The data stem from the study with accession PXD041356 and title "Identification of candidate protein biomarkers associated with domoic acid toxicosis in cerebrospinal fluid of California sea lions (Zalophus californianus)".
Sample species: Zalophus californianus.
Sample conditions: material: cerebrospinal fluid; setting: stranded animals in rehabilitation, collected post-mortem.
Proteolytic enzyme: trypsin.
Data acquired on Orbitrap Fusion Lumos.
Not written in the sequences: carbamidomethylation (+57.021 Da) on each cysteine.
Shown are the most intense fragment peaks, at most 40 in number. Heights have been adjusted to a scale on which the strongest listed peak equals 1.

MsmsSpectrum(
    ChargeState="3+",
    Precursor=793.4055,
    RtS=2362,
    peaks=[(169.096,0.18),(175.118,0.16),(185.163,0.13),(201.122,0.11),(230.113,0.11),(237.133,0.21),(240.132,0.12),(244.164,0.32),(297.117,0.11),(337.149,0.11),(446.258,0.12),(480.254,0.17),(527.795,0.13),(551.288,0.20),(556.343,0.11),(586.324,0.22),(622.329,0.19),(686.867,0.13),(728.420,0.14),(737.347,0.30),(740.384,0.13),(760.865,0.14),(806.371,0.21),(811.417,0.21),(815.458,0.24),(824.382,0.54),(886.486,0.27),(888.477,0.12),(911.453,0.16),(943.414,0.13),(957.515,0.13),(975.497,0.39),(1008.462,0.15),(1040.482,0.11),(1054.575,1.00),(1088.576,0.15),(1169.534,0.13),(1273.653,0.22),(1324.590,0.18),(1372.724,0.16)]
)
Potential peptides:
#1 VHSGVAADSPSSTQPAASTAGALAPK | 99%
PTMs: none
Elemental formula: C100H164N30O37
Calculated mass: 2377.1874 Da
Matched intensity: 61%
Cleavages seen: 14 of 25
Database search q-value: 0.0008
Source protein: NADH dehydrogenase [ubiquinone] iron-sulfur protein 7, mitochondrial (NDUFS7, A0A6J2C789)
Protein's organism: Zalophus californianus
Observed mass: 2377.195 Da
Specificity: one end was not made by the enzyme
Residues whose order the peaks leave open: V1-H2, S3-V5, P10-S11, S12-Q14, T19-A20, G21-A24, P25-K26
Peaks accounted for: 169.096 -> int(PA) | 230.113 -> int(TQ) | 237.133 -> b(2) | 240.132 -> int(PAA) | 244.164 -> y(2) | 480.254 -> b(5) | 527.795 -> y(12)(2+) | 551.288 -> b(6) | 556.343 -> y(6) | 622.329 -> b(7) | 728.420 -> y(8) | 737.347 -> b(8) | 806.371 -> b(9)-H2O | 815.458 -> y(9) | 824.382 -> b(9) | 886.486 -> y(10) | 957.515 -> y(11) | 1008.462 -> b(11) | 1054.575 -> y(12) | 1324.590 -> b(14)